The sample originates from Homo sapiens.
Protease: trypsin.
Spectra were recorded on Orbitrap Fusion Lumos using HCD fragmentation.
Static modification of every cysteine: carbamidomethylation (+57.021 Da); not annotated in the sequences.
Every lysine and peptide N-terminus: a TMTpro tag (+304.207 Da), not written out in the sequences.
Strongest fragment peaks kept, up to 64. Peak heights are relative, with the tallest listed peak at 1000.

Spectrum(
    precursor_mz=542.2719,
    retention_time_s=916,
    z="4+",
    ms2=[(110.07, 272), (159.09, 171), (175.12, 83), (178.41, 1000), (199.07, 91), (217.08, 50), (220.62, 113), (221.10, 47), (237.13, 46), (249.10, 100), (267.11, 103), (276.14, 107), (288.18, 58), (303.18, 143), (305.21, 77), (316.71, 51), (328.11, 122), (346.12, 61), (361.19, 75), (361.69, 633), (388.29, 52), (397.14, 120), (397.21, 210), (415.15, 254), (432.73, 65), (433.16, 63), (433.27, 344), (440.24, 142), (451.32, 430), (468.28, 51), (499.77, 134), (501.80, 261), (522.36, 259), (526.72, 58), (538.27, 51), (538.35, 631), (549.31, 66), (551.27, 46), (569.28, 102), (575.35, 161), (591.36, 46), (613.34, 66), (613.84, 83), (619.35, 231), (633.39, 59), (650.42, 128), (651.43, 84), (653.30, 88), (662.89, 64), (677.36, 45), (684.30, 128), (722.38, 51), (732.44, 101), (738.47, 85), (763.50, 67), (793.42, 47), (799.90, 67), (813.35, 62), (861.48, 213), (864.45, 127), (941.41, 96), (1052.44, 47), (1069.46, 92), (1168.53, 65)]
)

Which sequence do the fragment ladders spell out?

The precursor sits at m/z 542.2719 with charge 4+, so the neutral mass is 2165.058 Da.

y series (read from the C-terminus; start 19.018, water plus a proton):
y1 175.12: +156.10 = R
y2 303.18: +128.06 = Q
y3 440.24: +137.06 = H
y4 569.28: +129.04 = E
y5 684.30: +115.02 = D
y6 813.35: +129.05 = E
y7 941.41: +128.06 = Q
y8 1069.46: +128.05 = Q
y9 1168.53: +99.07 = V
Whole peptide (MH+) minus the last y ion: 997.54 = unidentified residues

Beginning at a proton (1.007), read the b ions from the N-terminus:
b1 433.27: +432.26 = Q with the terminal +304.21
b2 619.35: +186.08 = W
b3 732.44: +113.09 = L/I
b4 861.48: +129.04 = E

The complement of y 1168.53 lies 137.06 from b 861.48: H

Matched peptide: QWLEHVQQEDEHQR. Calculated mass: 2165.057 Da. Telling L from I takes more than these masses.

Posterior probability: 99%
Peak identities: 110.07 (immonium H); 159.09 (immonium W); 175.12 (y1); 220.62 (y3^2); 276.14 (y4-H2O^2); 303.18 (y2); 305.21 (tag ion); 433.27 (b1); 440.24 (y3); 499.77 (b5^2); 526.72 (y8-NH3^2); 549.31 (b6^2); 551.27 (y4-H2O); 569.28 (y4); 591.36 (a2); 613.34 (b7^2); 613.84 (b7^2 M+1); 619.35 (b2); 653.30 (y10^2); 677.36 (b8^2); 684.30 (y5); 732.44 (b3); 813.35 (y6); 861.48 (b4); 941.41 (y7); 1052.44 (y8-NH3); 1069.46 (y8); 1168.53 (y9)